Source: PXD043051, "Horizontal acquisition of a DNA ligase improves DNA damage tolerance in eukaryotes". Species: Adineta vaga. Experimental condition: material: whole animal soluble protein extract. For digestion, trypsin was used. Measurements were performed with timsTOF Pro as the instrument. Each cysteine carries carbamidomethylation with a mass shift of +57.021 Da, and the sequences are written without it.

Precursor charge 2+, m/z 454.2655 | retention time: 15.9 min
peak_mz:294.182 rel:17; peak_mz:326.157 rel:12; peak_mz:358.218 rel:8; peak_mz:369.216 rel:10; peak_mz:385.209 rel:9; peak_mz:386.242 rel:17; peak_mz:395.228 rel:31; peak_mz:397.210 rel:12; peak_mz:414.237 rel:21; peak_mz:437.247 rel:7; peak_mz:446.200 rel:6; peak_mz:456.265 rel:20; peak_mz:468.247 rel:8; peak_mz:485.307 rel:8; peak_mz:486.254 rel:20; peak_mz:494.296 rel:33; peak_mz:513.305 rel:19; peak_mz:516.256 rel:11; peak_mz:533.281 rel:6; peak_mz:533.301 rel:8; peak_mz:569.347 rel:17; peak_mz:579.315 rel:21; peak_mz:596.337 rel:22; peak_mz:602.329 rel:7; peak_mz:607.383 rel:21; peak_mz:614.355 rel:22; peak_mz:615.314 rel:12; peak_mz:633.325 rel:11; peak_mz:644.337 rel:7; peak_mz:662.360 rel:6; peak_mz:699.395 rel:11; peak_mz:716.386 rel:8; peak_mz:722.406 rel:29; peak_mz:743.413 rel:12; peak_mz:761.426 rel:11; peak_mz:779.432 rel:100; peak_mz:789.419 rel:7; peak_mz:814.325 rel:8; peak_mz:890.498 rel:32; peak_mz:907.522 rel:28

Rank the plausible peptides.
KGDIVTFK (confidence 99%)

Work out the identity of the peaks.
294.182 = y2, 385.209 = int GDIV, 386.242 = a4, 395.228 = y3, 397.210 = b4-NH3, 414.237 = b4, 485.307 = a5, 494.296 = y4, 513.305 = b5, 596.337 = b6-H2O, 607.383 = y5, 614.355 = b6, 722.406 = y6, 743.413 = b7-H2O, 761.426 = b7, 779.432 = y7, 907.522 = parent

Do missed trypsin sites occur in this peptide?
Count: 1. Location: after K1.

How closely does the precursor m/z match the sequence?
-1.1 ppm, based on a calculated m/z of 454.2660.